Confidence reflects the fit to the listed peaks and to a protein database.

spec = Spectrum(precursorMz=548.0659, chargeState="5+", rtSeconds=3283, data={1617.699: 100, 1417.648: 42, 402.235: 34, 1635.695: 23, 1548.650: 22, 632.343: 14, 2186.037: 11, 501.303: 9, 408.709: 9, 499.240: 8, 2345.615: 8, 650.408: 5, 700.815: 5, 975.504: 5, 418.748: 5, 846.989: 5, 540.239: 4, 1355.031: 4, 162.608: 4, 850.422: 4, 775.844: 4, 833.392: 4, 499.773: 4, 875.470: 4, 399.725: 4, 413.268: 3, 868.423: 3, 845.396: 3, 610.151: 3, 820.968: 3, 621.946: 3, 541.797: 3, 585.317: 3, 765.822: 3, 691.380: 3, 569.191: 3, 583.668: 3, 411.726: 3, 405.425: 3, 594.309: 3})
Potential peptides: {"GRPSPAFHHNDGSGMSVQEIMVPASK": "very likely"}
Calculated monoisotopic mass: 2735.2908 Da; Precursor error: +0.8 ppm; Matched intensity: 67%; Bond coverage: 7 of 25; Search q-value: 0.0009; Source protein: Far upstream element-binding protein 1-like (LOC113046008, A0A6P6JSE1); Order not shown by the fragments: G1-H8, H9-G14, V17-I20, P23-K26
Fragment annotation: y4 at 402.235; y5 at 501.303; y6 at 632.343; b14-NH3 2+ at 700.815; b15-H2O 2+ at 765.822; b8-NH3 at 833.392; b8 at 850.422; b14 at 1417.648; b15 at 1548.650; b16-H2O at 1617.699; b16 at 1635.695

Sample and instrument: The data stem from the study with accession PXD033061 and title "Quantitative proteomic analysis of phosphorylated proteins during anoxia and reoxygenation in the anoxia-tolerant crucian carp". Organism(s): Carassius carassius. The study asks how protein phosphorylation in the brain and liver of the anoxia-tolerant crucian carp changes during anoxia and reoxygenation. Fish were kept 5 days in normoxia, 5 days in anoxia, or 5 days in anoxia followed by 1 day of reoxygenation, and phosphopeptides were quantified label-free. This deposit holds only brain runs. Experimental condition: material: brain; extract: phosphopeptides (TiO2 enrichment). Proteins were digested with trypsin. Instrument for these spectra: Q Exactive.